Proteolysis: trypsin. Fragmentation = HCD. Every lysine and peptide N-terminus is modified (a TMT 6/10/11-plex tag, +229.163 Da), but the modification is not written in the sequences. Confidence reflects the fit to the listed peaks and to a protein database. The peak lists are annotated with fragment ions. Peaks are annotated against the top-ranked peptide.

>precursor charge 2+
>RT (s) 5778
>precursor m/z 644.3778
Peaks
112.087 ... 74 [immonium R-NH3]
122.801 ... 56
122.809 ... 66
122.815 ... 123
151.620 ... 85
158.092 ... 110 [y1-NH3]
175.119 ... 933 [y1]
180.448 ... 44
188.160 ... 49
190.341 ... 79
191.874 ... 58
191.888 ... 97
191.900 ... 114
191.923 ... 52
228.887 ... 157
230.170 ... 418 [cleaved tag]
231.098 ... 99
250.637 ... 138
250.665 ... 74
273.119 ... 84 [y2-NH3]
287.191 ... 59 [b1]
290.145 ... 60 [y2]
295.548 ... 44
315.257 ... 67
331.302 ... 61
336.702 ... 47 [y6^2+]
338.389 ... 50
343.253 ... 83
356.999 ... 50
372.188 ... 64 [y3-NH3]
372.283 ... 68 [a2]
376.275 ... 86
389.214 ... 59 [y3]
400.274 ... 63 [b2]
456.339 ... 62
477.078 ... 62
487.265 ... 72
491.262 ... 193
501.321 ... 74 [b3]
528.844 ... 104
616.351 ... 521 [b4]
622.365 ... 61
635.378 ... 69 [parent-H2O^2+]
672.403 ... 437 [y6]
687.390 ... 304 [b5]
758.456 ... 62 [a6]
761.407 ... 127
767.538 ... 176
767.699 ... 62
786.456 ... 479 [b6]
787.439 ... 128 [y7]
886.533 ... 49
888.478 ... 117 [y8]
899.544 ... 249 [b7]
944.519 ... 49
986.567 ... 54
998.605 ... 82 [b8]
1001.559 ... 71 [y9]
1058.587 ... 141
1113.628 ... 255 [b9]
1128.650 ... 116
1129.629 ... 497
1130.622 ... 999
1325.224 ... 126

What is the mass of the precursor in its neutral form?
Mass (neutral) 1286.741 Da, computed as (m/z − 1.00728) × 2.

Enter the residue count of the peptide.
Number of residues: 10.

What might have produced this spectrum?
GLTDAVLVDR [0.99]